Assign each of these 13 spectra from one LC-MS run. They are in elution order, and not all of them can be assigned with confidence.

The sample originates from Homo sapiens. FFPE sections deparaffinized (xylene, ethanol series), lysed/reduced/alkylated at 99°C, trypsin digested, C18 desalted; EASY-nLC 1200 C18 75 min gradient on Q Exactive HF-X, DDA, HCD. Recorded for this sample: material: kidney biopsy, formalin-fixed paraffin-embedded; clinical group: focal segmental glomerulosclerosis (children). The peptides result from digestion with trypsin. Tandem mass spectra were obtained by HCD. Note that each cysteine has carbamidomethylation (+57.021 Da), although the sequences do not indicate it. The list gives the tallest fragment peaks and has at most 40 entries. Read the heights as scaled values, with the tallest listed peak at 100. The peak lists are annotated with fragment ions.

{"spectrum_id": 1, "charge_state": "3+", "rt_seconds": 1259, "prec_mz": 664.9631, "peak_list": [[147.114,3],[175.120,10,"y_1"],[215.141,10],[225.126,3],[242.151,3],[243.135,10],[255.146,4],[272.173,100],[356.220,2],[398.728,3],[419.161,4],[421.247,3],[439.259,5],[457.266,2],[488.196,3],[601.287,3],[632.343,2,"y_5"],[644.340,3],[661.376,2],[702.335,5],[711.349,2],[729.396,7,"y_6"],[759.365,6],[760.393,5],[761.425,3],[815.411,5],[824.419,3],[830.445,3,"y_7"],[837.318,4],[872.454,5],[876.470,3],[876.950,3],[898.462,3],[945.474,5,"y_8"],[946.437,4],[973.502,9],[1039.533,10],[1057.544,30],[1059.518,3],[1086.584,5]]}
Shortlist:
  CNCVCPGTVDTPSLQER (confidence 90%)
Elemental formula: C78H129N25O30S3
Calculated monoisotopic mass: 1991.8499 Da
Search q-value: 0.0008
Neutral mass: 1991.867 Da
Residues whose order the peaks leave open: C1-V9, S13-E16
Further peaks fit a co-eluting peptide: ELLTLDEKDPR [z=2] - b_2 243.135 | y_2 272.173 | b_3 356.220 | y_5 644.340 | y_7 872.454 | y_8 973.502 | y_9 1086.584

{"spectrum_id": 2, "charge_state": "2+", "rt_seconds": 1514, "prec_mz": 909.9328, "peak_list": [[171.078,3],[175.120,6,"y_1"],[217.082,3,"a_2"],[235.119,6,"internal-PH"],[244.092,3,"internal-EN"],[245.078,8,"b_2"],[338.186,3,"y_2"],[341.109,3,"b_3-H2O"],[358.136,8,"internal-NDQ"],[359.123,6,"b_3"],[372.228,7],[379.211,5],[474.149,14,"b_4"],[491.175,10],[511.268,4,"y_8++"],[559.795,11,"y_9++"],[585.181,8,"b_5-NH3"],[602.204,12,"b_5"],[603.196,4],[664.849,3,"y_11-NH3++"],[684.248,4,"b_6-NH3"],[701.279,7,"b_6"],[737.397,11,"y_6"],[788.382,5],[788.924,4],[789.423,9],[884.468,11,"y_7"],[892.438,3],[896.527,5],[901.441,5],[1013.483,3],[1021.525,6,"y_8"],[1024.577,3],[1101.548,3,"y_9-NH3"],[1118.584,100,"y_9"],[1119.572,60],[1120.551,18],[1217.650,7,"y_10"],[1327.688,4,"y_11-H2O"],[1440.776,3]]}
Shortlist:
  DENDQVPHFSQAIYR (confidence 99%)
Elemental formula: C79H115N23O27
Calculated monoisotopic mass: 1817.8333 Da
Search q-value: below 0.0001
Neutral mass: 1817.851 Da
Residues whose order the peaks leave open: D1-E2, S10-I13

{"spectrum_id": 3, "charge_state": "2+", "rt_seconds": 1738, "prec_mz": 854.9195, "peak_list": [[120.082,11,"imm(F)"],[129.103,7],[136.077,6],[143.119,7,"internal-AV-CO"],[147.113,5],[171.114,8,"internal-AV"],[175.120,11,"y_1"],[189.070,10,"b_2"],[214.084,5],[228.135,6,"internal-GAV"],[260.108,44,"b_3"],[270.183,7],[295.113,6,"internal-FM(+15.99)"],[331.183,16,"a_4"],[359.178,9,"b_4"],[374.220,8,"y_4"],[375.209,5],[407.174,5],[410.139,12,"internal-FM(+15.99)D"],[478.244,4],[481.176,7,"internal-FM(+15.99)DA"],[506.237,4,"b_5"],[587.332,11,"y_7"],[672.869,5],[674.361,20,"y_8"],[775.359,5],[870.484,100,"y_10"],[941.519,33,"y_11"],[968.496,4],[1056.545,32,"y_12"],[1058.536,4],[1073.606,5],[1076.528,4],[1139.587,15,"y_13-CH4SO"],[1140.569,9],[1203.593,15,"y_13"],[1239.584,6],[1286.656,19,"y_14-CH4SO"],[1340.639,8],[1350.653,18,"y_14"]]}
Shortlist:
  MGAVFM(+15.99)DAPVSGGVGAAR (confidence 99%)
Elemental formula: C72H117N21O23S2
Calculated monoisotopic mass: 1707.8073 Da
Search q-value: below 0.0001
Neutral mass: 1707.824 Da
Residues whose order the peaks leave open: M1-G2, P9-V10, G12-V14, G15-A17

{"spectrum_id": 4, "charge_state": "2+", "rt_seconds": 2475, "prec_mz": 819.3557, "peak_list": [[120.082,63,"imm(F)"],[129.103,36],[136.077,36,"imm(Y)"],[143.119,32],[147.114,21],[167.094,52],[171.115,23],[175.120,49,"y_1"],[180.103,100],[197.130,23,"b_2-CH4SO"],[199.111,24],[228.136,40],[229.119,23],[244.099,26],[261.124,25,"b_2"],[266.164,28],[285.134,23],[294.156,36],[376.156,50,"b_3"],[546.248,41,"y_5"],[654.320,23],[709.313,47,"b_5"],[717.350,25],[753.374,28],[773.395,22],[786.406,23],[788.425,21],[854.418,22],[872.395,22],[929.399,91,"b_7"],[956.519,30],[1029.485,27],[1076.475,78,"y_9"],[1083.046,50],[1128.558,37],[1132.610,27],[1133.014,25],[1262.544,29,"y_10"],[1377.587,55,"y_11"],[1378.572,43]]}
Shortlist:
  IM(+15.99)DWFGYYGGPCR (confidence 99%)
Elemental formula: C75H100N18O20S2
Calculated monoisotopic mass: 1636.6803 Da
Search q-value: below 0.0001
Neutral mass: 1636.697 Da
Residues whose order the peaks leave open: I1-M2, G6-Y7, G9-C12

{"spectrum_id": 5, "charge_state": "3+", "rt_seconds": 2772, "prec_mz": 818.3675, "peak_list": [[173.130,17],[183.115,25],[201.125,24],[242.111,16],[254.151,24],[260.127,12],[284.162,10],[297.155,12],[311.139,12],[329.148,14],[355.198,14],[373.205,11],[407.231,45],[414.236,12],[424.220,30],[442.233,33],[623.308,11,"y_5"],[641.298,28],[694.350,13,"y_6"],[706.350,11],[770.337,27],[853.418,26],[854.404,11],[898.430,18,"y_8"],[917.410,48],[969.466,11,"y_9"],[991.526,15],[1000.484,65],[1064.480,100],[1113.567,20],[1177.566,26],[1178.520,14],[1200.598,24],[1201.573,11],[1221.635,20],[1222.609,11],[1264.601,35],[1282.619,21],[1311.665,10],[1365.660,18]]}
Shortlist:
  DTASPYEM(+15.99)M(+15.99)LPSEAGFAEYVGR (confidence 60%)
Neutral mass: 2452.081 Da

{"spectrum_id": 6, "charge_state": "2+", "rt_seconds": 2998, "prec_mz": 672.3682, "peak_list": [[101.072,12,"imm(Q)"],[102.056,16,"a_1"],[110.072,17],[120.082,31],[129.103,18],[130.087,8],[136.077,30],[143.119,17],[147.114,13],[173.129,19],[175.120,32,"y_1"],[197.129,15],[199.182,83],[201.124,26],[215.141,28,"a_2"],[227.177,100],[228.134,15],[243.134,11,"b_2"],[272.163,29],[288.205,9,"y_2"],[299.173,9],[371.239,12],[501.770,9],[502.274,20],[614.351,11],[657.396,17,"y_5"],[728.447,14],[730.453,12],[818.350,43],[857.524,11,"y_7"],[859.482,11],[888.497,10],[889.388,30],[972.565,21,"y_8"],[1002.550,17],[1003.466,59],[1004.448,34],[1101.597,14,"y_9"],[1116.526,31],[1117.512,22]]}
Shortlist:
  ELEDSLQQLLR (confidence 99%)
Elemental formula: C57H98N16O21
Calculated monoisotopic mass: 1342.7092 Da
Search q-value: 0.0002
Neutral mass: 1342.722 Da
Residues whose order the peaks leave open: E1-L2, S5-L6, Q7-L9

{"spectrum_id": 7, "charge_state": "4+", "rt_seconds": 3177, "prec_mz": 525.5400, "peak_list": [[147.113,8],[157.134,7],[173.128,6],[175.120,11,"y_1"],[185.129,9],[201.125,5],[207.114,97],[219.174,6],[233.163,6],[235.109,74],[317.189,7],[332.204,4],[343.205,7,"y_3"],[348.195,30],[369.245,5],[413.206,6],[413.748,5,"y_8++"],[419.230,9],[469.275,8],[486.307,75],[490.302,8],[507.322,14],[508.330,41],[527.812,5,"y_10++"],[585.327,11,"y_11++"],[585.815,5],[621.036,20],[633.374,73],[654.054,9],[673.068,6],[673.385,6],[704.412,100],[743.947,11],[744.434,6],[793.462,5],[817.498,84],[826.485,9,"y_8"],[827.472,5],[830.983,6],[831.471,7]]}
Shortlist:
  ASPSEVVFLDDIGANLKPAR (confidence 90%)
Elemental formula: C93H151N25O30
Calculated monoisotopic mass: 2098.1059 Da
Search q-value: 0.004
Neutral mass: 2098.131 Da
Residues whose order the peaks leave open: A1-L9, D11-I12, G13-K17, P18-A19
Further peaks fit a co-eluting peptide: SFLAFPTLR [z=2] - b_2 235.109 | b_3 348.195 | b_4 419.230 | y_4 486.307 | y_5 633.374 | y_6 704.412 | y_7 817.498

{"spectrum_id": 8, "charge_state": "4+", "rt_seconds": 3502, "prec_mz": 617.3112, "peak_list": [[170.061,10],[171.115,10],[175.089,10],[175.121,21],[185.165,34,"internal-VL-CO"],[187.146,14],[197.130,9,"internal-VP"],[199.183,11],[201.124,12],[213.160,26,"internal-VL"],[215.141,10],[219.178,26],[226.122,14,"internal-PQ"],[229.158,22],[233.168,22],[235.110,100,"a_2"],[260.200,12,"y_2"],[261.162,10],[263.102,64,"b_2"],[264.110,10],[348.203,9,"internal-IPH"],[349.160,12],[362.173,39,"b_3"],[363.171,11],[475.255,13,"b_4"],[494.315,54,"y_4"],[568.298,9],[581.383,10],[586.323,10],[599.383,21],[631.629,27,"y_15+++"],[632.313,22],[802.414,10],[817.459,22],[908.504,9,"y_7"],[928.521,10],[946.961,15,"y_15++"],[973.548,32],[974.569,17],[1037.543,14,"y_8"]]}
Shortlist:
  DFVLVPQM(+15.99)SQHMEDWIPHLK (confidence 55%)
  DFVLVPQMSQHM(+15.99)EDWIPHLK (confidence 35%)
The site of the modification is ambiguous.
Neutral mass: 2465.216 Da

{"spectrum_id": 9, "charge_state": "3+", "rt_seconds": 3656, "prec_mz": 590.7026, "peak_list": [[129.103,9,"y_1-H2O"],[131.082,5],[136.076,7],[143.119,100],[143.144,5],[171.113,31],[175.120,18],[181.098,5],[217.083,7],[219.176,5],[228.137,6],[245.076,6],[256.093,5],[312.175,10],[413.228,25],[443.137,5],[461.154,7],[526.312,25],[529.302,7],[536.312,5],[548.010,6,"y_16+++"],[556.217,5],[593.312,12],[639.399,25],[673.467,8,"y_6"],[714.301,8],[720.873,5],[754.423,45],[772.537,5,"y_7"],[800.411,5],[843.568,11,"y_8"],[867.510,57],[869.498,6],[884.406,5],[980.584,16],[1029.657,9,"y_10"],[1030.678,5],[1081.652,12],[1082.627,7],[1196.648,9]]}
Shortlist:
  GAPTTSLISVAVTKIIAK (confidence 60%)
Neutral mass: 1769.086 Da
Further peaks fit a co-eluting peptide: GLGTDEDTIIDIITHR [z=3] - b_2 171.113 | y_1 175.120 | y_2 312.175 | y_3 413.228 | y_4 526.312 | y_6 754.423 | y_7 867.510 | y_8 980.584

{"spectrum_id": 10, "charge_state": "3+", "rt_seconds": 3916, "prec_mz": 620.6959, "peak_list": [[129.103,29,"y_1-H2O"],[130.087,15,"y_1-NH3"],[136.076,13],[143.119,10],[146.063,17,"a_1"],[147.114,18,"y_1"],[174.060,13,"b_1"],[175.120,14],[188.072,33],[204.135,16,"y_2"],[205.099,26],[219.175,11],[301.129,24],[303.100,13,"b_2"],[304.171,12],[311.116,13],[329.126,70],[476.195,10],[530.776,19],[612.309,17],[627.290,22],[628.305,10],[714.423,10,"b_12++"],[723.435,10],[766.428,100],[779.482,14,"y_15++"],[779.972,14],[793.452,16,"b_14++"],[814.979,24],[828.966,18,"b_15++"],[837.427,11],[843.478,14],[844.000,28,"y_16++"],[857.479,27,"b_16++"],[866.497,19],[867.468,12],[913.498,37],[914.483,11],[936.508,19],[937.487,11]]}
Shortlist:
  (+42.01)-MELFLAGRRVLVTGAGK (confidence 90%)
Elemental formula: C83H142N24O22S
Calculated monoisotopic mass: 1859.0451 Da
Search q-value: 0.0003
Neutral mass: 1859.066 Da
Residues whose order the peaks leave open: L3-V12, T13-G14

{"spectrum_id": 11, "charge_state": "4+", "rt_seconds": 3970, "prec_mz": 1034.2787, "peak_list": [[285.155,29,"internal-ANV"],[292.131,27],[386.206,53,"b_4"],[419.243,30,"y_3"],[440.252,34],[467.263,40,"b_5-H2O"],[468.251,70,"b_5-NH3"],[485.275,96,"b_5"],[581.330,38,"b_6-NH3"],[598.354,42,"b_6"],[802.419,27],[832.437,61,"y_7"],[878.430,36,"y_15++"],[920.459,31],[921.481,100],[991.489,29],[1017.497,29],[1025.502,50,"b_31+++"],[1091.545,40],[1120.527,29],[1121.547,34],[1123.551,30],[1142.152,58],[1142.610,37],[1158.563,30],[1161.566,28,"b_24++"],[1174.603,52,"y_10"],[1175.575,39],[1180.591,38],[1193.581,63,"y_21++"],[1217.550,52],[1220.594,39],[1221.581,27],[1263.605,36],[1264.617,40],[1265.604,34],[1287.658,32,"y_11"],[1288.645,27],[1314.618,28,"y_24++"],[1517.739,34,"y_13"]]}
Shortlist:
  SLANVILGGYGTTSTAGGKPM(+15.99)EISGTHTEINLDNAIDMIR (confidence 90%)
Elemental formula: C175H289N49O62S2
Calculated monoisotopic mass: 4133.0409 Da
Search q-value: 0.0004
Neutral mass: 4133.086 Da
Residues whose order the peaks leave open: S1-N4, L7-A16, G17-K19, P20-S24, T26-H27, T28-E29, L32-D33, N34-D37, M38-R40

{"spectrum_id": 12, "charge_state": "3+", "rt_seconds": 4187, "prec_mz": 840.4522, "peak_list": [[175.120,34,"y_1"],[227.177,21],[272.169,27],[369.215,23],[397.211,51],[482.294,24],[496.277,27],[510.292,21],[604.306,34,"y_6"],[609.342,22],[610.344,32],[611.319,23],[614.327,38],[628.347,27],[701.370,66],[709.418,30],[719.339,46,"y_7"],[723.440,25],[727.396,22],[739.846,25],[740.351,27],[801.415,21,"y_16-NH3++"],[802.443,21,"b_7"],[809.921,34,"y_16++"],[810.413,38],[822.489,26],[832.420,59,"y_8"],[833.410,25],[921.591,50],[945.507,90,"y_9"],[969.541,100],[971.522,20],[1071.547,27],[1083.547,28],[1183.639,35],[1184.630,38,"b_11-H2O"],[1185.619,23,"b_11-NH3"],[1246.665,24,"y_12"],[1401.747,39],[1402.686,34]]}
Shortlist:
  GYNQILIVPM(+15.99)GATSILIDEAAASR (confidence 90%)
Elemental formula: C110H183N29O36S
Calculated monoisotopic mass: 2518.3101 Da
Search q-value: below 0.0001
Neutral mass: 2518.335 Da
Residues whose order the peaks leave open: G1-I7, P9-A12, T13-I15, E19-S23

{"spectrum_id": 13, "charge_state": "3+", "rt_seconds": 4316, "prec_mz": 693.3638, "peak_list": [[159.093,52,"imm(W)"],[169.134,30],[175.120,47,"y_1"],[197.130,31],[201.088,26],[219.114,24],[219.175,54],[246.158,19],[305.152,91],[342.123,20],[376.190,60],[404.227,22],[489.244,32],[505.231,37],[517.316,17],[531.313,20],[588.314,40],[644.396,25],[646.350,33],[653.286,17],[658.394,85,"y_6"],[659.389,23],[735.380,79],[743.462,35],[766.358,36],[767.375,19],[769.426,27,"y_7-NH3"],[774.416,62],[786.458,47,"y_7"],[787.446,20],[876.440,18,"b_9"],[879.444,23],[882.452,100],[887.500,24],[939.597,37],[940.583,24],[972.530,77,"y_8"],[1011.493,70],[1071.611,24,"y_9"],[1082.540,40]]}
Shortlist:
  YMASGPVVAMVWQGLDVVR (confidence 90%)
Elemental formula: C94H148N24O25S2
Calculated monoisotopic mass: 2077.0489 Da
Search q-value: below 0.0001
Neutral mass: 2077.070 Da
Residues whose order the peaks leave open: Y1-A9, G14-V18